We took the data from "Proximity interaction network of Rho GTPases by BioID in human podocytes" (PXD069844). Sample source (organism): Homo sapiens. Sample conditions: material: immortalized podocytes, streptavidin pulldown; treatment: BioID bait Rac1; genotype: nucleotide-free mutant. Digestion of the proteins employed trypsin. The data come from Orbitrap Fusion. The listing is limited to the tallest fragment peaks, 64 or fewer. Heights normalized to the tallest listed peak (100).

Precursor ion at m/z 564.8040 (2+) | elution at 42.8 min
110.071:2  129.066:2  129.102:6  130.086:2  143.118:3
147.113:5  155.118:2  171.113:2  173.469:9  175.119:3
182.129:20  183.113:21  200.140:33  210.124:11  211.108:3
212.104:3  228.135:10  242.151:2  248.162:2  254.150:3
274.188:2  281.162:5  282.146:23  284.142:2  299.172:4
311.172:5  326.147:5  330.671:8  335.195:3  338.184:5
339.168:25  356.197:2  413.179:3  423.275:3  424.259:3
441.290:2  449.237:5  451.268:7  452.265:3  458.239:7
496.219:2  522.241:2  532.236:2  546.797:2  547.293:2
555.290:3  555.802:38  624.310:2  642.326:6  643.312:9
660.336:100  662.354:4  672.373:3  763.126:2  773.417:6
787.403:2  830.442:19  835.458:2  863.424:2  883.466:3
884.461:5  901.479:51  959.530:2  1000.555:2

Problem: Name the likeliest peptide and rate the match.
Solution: QVAGLPNNSTK [almost certain, 99%]

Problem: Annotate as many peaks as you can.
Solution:
| m/z | ion |
|---|---|
| 660.336 | y6 |
| 901.479 | y9 |
| 555.802 | parent-H2O²⁺ |
| 200.140 | a2 |
| 339.168 | b4-NH3 |
| 282.146 | y5²⁺ |
| 830.442 | y8 |
| 210.124 | b2-H2O |
| 228.135 | b2 |
| 643.312 | y6-NH3 |
| 330.671 | y6²⁺ |
| 451.268 | b5-H2O |
| 129.102 | y1-H2O |
| 773.417 | y7 |
| 642.326 | y6-H2O |
| 338.184 | b4-H2O |
| 147.113 | y1 |
| 281.162 | b3-H2O |
| 884.461 | y9-NH3 |
| 326.147 | internal PNN |
| 449.237 | y4 |
| 299.172 | b3 |
| 335.195 | y3 |
| 143.118 | internal VA-CO |
| 212.104 | internal PN |
| 211.108 | b2-NH3 |
| 413.179 | internal PNNS |
| 883.466 | y9-H2O |
| 130.086 | y1-NH3 |
| 248.162 | y2 |
| 356.197 | b4 |
| 129.066 | internal AG |
| 1000.555 | y10 |
| 171.113 | internal VA |
| 242.151 | internal AGL |

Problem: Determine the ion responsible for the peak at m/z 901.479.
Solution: m/z 901.479 corresponds to y9, i.e. the last 9 residues (AGLPNNSTK), charge 1+.